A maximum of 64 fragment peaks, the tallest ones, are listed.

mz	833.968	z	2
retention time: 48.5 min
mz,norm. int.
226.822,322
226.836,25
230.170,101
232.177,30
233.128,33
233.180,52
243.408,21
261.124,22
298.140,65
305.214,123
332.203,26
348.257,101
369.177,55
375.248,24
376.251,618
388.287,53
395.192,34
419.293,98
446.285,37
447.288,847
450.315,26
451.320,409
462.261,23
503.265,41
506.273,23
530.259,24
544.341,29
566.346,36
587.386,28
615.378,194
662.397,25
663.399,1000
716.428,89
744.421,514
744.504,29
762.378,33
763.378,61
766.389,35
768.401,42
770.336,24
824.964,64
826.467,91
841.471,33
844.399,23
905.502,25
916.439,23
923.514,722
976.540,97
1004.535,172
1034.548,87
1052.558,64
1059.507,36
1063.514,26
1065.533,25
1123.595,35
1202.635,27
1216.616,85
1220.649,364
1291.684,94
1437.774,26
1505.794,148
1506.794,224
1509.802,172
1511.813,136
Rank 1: (tmtpro)-AAPAEPYPDK(tmtpro), probability 99%
Formula: C64[13C]14H121N13[15N]4O22 | Bonds covered: 9 of 9 | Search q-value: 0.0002 | Protein match: beta-lactamase (Bd3212, Q6MIE8) | Species: Bdellovibrio bacteriovorus
Identified fragments: y1+ +K(tmtpro) = 451.320; y2+ +D = 566.346; y3+ +P = 663.399; y4+ +Y = 826.467; y5+ +P = 923.514; y5++ = 462.261; y6+ +E = 1052.558; y7+ +A = 1123.595; y8+ +P = 1220.649; y9+ +A = 1291.684; b1+ +(tmtpro)-A = 376.251; b2+ +A = 447.288; b3+ +P = 544.341; b4+ +A = 615.378; b5+ +E = 744.421; b6+ +P = 841.471; b7+ +Y = 1004.535; b9+ +PD = 1216.616; y5-H2O+ = 905.502; y6-H2O+ = 1034.548; y8-H2O+ = 1202.635; a1+ = 348.257; a2+ = 419.293; a4+ = 587.386; a5+ = 716.428; a7+ = 976.540; precursor-H2O++ = 824.964; internal PY-CO = 233.128; internal PY = 261.124; internal PAE = 298.140; internal APAE = 369.177; internal PAEP = 395.192; tag ion = 305.214

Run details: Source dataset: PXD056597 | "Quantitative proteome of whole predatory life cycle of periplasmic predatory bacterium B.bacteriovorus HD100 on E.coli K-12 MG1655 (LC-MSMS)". Sample source (organism): Bdellovibrio bacteriovorus HD100. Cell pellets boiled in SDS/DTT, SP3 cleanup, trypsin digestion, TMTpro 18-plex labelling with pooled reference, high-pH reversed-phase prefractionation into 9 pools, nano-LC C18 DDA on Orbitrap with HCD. Protease: trypsin. The measurements were made on Orbitrap Fusion Lumos.